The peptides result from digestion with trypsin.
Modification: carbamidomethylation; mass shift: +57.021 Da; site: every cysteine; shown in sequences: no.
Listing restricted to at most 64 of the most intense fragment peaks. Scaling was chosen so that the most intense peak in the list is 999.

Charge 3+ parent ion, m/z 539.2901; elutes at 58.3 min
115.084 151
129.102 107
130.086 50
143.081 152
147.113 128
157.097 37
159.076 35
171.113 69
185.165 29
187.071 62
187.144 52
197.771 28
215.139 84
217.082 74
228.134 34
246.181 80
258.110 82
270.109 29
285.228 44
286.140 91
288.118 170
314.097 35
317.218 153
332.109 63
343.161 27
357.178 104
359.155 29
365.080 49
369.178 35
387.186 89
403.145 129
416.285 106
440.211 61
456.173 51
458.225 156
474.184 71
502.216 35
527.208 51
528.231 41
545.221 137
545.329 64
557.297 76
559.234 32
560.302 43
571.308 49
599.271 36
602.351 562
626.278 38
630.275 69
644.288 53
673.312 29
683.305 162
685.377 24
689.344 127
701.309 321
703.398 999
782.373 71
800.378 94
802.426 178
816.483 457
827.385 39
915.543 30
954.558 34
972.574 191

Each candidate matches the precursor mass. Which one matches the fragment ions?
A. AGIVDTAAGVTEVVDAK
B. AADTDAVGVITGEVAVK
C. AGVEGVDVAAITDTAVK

B, that is, AADTDAVGVITGEVAVK. Matches among the b and y ions: 2 for A, 18 for B and 5 for C.

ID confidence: high, 99%
Peak labels: 129.102 y1-H2O | 130.086 y1-NH3 | 143.081 b2 | 147.113 y1 | 157.097 internal VG | 159.076 internal TG | 171.113 internal AV | 187.071 internal AD | 187.144 internal IT-CO | 215.139 internal IT | 217.082 internal DT | 228.134 internal AVG | 246.181 y2 | 258.110 b3 | 270.109 internal ADT-H2O | 286.140 internal DAV | 288.118 internal ADT | 314.097 internal DTD-H2O | 317.218 y3 | 332.109 internal DTD | 343.161 internal DAVG | 357.178 internal GEVA | 359.155 b4 | 387.186 internal TDAV | 403.145 internal ADTD | 416.285 y4 | 456.173 b5-H2O | 474.184 b5 | 527.208 b6-H2O | 545.221 b6 | 545.329 y5 | 602.351 y6 | 626.278 b7-H2O | 644.288 b7 | 673.312 a8 | 683.305 b8-H2O | 701.309 b8 | 703.398 y7 | 782.373 b9-H2O | 800.378 b9 | 816.483 y8 | 915.543 y9 | 954.558 y10-H2O | 972.574 y10